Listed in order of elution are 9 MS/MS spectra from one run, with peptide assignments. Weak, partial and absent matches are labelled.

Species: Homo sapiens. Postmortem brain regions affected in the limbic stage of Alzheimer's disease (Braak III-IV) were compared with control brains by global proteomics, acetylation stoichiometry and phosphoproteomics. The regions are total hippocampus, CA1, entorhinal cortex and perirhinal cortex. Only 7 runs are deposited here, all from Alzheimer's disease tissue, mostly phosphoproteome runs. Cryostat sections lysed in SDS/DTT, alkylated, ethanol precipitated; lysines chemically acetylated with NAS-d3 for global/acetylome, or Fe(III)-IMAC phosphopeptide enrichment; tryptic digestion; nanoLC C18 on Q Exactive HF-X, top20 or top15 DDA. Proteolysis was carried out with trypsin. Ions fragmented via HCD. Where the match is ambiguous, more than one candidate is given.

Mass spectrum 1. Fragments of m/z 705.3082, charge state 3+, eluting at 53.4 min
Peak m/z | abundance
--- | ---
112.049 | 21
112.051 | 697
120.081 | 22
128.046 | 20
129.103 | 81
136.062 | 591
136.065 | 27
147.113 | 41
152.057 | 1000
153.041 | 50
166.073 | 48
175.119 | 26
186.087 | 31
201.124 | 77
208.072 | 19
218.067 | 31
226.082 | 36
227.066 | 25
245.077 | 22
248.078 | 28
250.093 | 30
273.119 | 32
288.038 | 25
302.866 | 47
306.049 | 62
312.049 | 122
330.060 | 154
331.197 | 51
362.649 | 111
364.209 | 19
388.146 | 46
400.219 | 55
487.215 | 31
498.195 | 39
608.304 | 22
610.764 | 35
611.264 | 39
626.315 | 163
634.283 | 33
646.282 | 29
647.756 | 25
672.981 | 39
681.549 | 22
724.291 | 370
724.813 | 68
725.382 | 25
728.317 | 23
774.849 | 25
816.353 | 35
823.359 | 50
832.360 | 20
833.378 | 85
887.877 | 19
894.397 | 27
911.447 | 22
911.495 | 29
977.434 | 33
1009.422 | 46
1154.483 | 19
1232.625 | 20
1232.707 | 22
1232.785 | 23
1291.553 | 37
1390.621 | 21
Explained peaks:
147.113: y1 +K
331.197: y3 +PS
498.195: y4 +S(ph)
724.291: y6 +PE
362.649: y6(2+)
823.359: y7 +V
894.397: y8 +A
1009.422: y9 +D
487.215: b4
634.283: b5 +F
833.378: b7 +AQ
977.434: b9 +SG
610.764: b11(2+) +QD
1291.553: b12 +A
646.282: b12(2+)
1390.621: b13 +V
129.103: y1-18
400.219: y4-98
626.315: y6-98
725.382: y7-98
911.447: y9-98
816.353: b7-17
273.119: internal QSG
388.146: internal SGQD
120.081: Imm-F
611.264: b11(2+) iso1
Leading candidate: KENDFAQSGQDAVPES(ph)PSK [very strong, 98%]
Modified residues: phosphorylation on S16
Measured neutral mass: 2112.903 Da

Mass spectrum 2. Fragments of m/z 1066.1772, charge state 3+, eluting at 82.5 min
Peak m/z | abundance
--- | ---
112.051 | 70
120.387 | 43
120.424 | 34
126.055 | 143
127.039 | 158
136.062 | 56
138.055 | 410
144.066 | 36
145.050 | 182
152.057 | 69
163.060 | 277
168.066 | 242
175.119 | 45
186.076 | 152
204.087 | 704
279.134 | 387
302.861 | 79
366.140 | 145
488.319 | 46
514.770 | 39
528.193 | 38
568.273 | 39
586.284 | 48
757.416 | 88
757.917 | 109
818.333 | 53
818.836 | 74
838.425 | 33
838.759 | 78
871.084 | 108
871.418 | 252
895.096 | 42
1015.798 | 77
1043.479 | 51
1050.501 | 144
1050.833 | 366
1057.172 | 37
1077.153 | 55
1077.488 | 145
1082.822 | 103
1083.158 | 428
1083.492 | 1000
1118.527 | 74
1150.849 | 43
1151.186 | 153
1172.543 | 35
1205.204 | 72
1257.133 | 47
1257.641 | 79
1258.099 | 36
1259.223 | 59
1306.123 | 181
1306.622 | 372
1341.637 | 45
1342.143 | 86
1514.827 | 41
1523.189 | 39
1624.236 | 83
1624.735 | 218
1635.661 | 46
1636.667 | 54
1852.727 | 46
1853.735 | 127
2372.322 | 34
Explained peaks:
175.119: y1 +R
514.770: y9(2+)
1306.123: y24(2+)
1341.637: y25(2+) +A
586.284: b6
1257.133: y24-98(2+)
568.273: b6-18
1257.641: y24-98(2+) iso1
1306.622: y24(2+) iso1
1342.143: y25(2+) iso1
Leading candidate: GTQEVAPPTPLTPTSHTANTS(ph)PRPVSGMER [very weak, 30%] or GTQEVAPPTPLTPTS(ph)HTANTSPRPVSGMER [very weak, 5%] or GTQEVAPPT(ph)PLTPTSHTANTSPRPVSGMER [very weak, 5%]
These differ only in where the modification sits.
Measured neutral mass: 3195.510 Da

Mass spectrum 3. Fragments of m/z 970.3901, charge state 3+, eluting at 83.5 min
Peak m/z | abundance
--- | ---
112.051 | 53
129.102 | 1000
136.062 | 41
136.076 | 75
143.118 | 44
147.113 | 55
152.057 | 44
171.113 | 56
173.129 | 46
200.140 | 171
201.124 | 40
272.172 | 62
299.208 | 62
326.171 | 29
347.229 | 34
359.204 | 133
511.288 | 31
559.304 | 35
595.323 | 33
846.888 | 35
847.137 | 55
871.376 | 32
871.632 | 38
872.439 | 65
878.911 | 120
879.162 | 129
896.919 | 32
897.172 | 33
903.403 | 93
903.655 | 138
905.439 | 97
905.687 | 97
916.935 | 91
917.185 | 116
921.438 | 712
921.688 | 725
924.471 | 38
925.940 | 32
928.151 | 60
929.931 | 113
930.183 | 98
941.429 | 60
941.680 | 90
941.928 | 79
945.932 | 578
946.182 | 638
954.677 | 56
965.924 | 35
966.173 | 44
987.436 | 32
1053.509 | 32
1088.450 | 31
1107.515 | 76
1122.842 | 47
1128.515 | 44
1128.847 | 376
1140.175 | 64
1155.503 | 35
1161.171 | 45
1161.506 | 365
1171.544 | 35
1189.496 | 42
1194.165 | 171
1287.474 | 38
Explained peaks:
272.172: y2 +PR
359.204: y3 +S
1287.474: y11
201.124: b2 +SI
1088.450: y10-98
1189.496: y11-98
173.129: a2
136.076: Imm-Y
Leading candidate: SISQSSTDSYSSAASYTDSS(ph)DDEVSPR [very weak, 25%] or SISQSSTDSYSSAASYTDS(ph)SDDEVSPR [very weak, 25%] or SISQSSTDSYSSAASYT(ph)DSSDDEVSPR [very weak, 5%]
These differ only in where the modification sits.
Measured neutral mass: 2908.148 Da

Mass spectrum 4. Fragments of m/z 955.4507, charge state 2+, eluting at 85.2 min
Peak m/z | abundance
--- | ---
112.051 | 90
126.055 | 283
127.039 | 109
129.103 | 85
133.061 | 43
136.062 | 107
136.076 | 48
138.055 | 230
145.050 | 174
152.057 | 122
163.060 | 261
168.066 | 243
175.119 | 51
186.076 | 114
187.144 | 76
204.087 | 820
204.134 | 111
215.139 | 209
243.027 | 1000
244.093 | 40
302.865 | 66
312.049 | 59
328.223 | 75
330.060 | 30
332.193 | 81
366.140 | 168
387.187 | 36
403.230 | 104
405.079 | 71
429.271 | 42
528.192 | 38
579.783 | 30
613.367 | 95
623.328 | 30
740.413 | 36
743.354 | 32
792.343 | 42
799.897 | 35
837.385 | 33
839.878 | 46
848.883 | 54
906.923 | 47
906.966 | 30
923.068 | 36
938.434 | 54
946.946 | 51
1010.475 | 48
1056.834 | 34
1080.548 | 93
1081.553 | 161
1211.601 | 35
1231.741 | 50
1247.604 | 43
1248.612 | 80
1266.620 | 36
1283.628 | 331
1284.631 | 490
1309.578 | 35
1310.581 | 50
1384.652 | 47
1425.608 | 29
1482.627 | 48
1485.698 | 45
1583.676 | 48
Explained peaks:
204.134: y2 +GK
332.193: y3 +Q
403.230: y4 +A
613.367: y6 +PL
837.385: y8 +GS(ph)
938.434: y9 +T
1309.578: y14
215.139: b2 +TL
328.223: b3 +L
429.271: b4 +T
129.103: y1-18
1211.601: y14-98
187.144: a2
1310.581: y14 iso1
Leading candidate: TLLTGDGGGEATGS(ph)PLAQGK [strong, 90%]
Modified residues: phosphorylation on S14
Measured neutral mass: 1908.887 Da

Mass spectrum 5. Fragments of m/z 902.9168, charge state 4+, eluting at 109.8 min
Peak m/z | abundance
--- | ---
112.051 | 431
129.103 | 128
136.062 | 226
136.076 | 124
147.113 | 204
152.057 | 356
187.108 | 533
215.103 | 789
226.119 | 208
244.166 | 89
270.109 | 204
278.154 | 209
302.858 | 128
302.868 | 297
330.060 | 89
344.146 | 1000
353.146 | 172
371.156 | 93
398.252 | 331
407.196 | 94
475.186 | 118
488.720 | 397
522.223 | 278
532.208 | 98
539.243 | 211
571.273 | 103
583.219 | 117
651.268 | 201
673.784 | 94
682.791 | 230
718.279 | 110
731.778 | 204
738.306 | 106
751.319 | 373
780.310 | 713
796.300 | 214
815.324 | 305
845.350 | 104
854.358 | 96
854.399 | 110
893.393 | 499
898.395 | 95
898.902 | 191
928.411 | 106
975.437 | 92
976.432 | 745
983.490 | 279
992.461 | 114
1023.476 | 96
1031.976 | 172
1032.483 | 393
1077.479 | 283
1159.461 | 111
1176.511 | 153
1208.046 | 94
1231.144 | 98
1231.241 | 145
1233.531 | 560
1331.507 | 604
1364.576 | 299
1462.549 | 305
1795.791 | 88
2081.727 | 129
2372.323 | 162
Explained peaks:
539.243: y4
751.319: y6 +PD
976.432: y8 +PQ
488.720: y8(2+)
1077.479: y9 +T
398.252: b3 +LQR
1795.791: b16
898.395: b16(2+)
975.437: b18(2+) +PG
1031.976: b19(2+) +L
1208.046: b23-18(2+)
270.109: internal PGD
371.156: internal PGDT
571.273: internal PGDTVT
898.902: b16(2+) iso1
1032.483: b19(2+) iso1
Leading candidate: LQRPPPEGPES(ph)PETAEPGLPGDTVTPQPDC(cam)GFR [strong, 90%]
Modified residues: phosphorylation on S11 and carbamidomethylation on C30
Measured neutral mass: 3607.638 Da

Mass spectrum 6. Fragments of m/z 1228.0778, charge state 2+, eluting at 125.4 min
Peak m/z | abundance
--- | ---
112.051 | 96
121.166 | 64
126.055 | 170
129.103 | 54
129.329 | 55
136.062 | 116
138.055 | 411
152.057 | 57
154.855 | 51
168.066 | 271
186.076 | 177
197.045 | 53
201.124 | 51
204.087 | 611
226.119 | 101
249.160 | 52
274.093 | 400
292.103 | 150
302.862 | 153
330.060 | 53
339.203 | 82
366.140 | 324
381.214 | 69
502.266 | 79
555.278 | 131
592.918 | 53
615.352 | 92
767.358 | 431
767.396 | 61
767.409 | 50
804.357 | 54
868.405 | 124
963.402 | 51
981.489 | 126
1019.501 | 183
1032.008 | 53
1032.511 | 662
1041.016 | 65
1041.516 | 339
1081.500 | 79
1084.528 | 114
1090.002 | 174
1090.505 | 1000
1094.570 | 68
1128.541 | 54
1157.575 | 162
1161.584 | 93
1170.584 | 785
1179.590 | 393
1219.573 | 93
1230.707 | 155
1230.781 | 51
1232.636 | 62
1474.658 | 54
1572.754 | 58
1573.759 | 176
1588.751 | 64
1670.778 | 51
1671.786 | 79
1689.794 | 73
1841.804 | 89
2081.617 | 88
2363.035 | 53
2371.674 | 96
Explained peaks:
381.214: y3 +FSK
555.278: y5 +SS
767.358: y7 +PD
868.405: y8 +T
981.489: y9 +L
1094.570: y10 +I
1572.754: y14
1090.002: y20(2+)
502.266: b5
615.352: b6 +I
1474.658: b13
129.103: y1-18
1041.016: y20-98(2+)
1670.778: b15-18
249.160: a2
1219.573: prec-17(2+)
1671.786: b15-18 iso1
Leading candidate: YLPGAITS(ph)PDEHILTPDSSFSK [weak, 50%] or YLPGAIT(ph)SPDEHILTPDSSFSK [very weak, 35%]
These differ only in where the modification sits.
Measured neutral mass: 2454.141 Da

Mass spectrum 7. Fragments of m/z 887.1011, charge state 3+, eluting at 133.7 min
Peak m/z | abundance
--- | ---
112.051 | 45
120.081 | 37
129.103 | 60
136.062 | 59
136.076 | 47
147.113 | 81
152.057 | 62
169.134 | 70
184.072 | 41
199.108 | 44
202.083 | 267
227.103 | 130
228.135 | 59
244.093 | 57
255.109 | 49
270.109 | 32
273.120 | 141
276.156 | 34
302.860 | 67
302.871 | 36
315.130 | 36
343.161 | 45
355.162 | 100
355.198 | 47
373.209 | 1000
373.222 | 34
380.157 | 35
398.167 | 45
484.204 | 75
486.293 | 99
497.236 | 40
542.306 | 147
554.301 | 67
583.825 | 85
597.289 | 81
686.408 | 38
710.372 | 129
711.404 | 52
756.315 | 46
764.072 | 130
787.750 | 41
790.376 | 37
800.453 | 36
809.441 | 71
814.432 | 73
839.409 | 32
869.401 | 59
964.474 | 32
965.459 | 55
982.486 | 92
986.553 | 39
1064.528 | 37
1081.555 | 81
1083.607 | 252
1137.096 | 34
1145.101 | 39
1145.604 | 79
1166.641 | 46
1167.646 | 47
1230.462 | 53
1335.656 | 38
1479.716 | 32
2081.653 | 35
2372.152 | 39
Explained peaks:
147.113: y1 +K
276.156: y2 +E
373.209: y3 +P
486.293: y4 +L
686.408: y6 +SL
800.453: y7 +N
986.553: y9 +VS
1083.607: y10 +P
542.306: y10(2+)
1335.656: y12 +AT(ph)
839.409: y15(2+) +VQD
202.083: b2 +NS
273.120: b3 +A
756.315: b7
869.401: b8 +L
982.486: b9 +L
1081.555: b10 +V
129.103: y1-18
355.198: y3-18
1166.641: y11-98
583.825: y11-98(2+)
1145.101: y21-98(2+)
184.072: b2-18
255.109: b3-18
964.474: b9-18
965.459: b9-17
1064.528: b10-17
199.108: internal PE-28
227.103: internal PE
228.135: internal VQ
244.093: internal QD
315.130: internal QDA
343.161: internal VQD
355.162: internal PEQ
484.204: internal PEQE
597.289: internal PEQEL
710.372: internal PEQELL
1145.604: y21-98(2+) iso1
1167.646: y11-98 iso1
Leading candidate: NSAPEQELLVQDAT(ph)PVSNSLLPEK [very strong, 99%]
Modified residues: phosphorylation on T14
Measured neutral mass: 2658.281 Da

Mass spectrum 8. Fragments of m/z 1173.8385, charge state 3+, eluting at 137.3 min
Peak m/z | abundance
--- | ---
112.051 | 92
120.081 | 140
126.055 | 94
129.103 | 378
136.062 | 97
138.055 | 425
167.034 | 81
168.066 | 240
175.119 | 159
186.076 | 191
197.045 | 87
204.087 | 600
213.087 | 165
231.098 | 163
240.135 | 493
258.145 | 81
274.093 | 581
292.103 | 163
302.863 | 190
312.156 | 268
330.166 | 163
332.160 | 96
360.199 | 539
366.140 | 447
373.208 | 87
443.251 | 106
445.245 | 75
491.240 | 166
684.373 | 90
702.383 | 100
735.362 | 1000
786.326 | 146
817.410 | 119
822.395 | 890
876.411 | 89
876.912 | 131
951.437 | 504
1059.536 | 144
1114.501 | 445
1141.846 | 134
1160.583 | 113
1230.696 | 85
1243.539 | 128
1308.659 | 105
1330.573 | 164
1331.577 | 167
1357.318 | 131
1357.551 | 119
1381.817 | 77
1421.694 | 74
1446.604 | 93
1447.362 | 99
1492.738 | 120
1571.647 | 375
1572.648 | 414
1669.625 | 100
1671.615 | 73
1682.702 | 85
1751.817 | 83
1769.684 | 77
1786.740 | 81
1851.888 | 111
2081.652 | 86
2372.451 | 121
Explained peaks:
175.119: y1 +R
360.199: y4 +GGA
491.240: y5 +M
735.362: y7 +PF
822.395: y8 +S
951.437: y9 +E
1114.501: y10 +Y
1243.539: y11 +E
1330.573: y12 +S
1669.625: y15 +GS(ph)D
258.145: b2 +EK
702.383: b6
817.410: b7 +D
1059.536: b9 +LE
1160.583: b10 +T
1421.694: b12 +FN
1492.738: b13 +A
1751.817: b16 +GSD
876.411: b16(2+)
1571.647: y15-98
786.326: y15-98(2+)
240.135: b2-18
684.373: b6-18
213.087: internal ET-18
231.098: internal ET
332.160: internal PSF
445.245: internal PSFI
120.081: Imm-F
876.912: b16(2+) iso1
1331.577: y12 iso1
1572.648: y15-98 iso1
Leading candidate: EKPSFIDLETFNAGSDVGS(ph)DSEYESPFMGGAR [very strong, 98%]
Modified residues: phosphorylation on S19
Measured neutral mass: 3518.494 Da

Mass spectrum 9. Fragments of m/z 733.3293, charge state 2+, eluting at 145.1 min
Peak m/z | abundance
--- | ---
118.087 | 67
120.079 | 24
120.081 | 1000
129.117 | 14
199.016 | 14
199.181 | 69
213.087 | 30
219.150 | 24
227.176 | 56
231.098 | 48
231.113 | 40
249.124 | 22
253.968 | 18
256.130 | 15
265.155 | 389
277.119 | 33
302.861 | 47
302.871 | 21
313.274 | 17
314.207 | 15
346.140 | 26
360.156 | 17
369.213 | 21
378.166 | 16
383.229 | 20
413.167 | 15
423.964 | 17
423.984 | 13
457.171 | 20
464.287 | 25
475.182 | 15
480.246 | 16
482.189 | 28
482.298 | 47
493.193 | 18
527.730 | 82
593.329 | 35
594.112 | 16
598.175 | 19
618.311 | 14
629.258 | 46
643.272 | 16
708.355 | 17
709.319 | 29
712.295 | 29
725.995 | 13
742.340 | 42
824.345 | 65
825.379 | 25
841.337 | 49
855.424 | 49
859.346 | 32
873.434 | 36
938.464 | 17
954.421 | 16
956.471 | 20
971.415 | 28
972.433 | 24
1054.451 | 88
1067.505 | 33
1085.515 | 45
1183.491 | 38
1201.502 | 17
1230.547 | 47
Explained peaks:
118.087: y1 +V
265.155: y2 +F
227.176: b2 +LI
314.207: b3 +S
709.319: b6 +S(ph)VE
824.345: b7 +D
971.415: b8 +F
1201.502: b10 +TE
383.229: b4-98
482.298: b5-98
873.434: b8-98
1054.451: b9-18
1183.491: b10-18
199.181: a2
213.087: internal TE-18
231.098: internal TE
231.113: internal FT-18
249.124: internal FT
277.119: internal EF
360.156: internal FTE-18
378.166: internal FTE
493.193: internal EDFT
120.081: Imm-F
Leading candidate: LISS(ph)VEDFTEFV [strong, 95%]
Modified residues: phosphorylation on S4
Measured neutral mass: 1464.644 Da